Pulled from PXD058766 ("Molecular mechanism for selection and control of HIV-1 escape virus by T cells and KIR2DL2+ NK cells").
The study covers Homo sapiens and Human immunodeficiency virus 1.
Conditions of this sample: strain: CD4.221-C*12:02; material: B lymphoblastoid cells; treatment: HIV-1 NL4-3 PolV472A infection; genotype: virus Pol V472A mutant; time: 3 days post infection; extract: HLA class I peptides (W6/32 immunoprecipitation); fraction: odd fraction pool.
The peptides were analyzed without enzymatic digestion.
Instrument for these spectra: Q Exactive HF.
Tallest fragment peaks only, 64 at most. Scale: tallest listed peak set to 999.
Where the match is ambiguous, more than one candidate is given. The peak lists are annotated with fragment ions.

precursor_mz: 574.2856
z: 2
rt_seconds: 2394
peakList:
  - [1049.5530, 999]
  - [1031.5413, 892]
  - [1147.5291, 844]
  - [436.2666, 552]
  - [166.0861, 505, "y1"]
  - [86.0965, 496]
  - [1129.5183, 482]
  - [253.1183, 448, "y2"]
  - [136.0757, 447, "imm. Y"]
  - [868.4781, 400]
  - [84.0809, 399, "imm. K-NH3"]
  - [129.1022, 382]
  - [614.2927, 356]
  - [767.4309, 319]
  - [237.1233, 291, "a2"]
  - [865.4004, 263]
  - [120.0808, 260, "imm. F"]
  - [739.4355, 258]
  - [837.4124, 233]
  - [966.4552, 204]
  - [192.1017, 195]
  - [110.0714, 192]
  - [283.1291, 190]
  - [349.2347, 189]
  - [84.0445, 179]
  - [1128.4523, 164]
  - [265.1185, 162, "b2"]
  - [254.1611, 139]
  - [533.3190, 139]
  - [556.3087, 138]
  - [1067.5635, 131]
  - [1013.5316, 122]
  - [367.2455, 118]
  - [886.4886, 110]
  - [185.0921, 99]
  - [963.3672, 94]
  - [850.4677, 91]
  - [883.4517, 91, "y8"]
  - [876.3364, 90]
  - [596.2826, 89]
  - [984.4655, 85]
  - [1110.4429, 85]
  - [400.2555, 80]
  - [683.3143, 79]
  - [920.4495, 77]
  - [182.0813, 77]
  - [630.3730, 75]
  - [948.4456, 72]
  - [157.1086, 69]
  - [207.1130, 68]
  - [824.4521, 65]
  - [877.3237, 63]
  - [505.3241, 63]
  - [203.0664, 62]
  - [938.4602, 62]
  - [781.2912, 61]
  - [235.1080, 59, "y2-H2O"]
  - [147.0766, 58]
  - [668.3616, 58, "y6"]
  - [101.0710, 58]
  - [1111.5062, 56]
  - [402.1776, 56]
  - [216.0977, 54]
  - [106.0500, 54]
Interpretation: YTNTSKTVSF
Assignment confidence: 90%
Modifications: none | Formula: C51H78N12O18 | Backbone bonds with an ion: 4 of 9 | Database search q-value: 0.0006 | Order taken from the database: Y1-T2, N3-T4, S5-V8